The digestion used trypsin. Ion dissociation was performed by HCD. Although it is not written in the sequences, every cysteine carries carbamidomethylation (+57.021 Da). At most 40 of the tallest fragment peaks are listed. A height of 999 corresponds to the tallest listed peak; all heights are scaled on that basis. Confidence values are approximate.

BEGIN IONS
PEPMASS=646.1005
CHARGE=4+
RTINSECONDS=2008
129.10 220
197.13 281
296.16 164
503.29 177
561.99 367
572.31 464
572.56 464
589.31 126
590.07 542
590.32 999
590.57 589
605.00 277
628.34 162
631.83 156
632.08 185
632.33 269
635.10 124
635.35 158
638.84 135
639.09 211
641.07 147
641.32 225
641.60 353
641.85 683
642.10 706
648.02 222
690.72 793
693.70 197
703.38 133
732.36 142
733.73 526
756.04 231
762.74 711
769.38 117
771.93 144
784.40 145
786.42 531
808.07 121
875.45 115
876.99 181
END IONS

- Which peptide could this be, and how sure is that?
  #1 (pyro)-QIASEKEEIERLRAEIAEIQSR - firm

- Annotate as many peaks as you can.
  197.13	a2
296.16	b3
503.29	y4
561.99	y14^3
572.31	y19^4
572.56	y19^4 13C
589.31	b15^3
590.07	y20^4
590.32	y20^4 13C
590.57	y20^4 13C2
605.00	y15^3
632.33	y5
641.60	p-H2O^4
641.85	p-NH3^4
642.10	p-NH3^4 13C
648.02	y16^3
690.72	y17^3
693.70	b18^3
703.38	y6
733.73	y18^3
762.74	y19^3
769.38	b7
786.42	y20^3